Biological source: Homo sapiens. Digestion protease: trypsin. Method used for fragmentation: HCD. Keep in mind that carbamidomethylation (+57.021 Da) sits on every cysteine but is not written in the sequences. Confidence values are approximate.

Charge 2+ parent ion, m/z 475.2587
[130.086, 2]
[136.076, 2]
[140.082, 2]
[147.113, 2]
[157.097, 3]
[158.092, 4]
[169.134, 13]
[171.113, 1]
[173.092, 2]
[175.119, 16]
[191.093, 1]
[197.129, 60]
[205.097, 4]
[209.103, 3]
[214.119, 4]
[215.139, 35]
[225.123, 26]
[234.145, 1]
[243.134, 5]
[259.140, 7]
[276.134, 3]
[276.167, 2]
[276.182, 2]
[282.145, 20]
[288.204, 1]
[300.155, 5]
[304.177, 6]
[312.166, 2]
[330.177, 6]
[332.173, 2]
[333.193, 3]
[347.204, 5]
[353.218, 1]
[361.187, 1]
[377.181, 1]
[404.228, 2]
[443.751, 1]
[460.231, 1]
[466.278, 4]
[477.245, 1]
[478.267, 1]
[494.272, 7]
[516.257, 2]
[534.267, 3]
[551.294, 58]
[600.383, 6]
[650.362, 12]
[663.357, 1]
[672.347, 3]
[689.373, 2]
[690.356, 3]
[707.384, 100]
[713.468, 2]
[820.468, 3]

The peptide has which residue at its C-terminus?
Arginine (R).

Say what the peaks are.
175.119 y1 +R; 276.167 y2 +T; 347.204 y3 +A; 494.272 y4 +F; 551.294 y5 +G; 650.362 y6 +V; 707.384 y7 +G; 820.468 y8 +L; 243.134 b2 +(+42.01)-SL; 300.155 b3 +G; 158.092 y1-NH3; 259.140 y2-NH3; 330.177 y3-NH3; 477.245 y4-NH3; 534.267 y5-NH3; 689.373 y7-H2O; 690.356 y7-NH3; 225.123 b2-H2O; 282.145 b3-H2O; 215.139 a2; 157.097 internal GV; 171.113 internal LG; 173.092 internal AT; 205.097 internal GF; 214.119 internal GVG; 276.134 internal GFA; 361.187 internal GVGF; 377.181 internal GFAT

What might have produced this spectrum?
  (+42.01)-SLGVGFATR | very strong, 99%

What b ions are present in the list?
b2 and b3.

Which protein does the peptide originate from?
Fatty acid-binding protein, heart (FABP3, P05413), residues 23 to 31.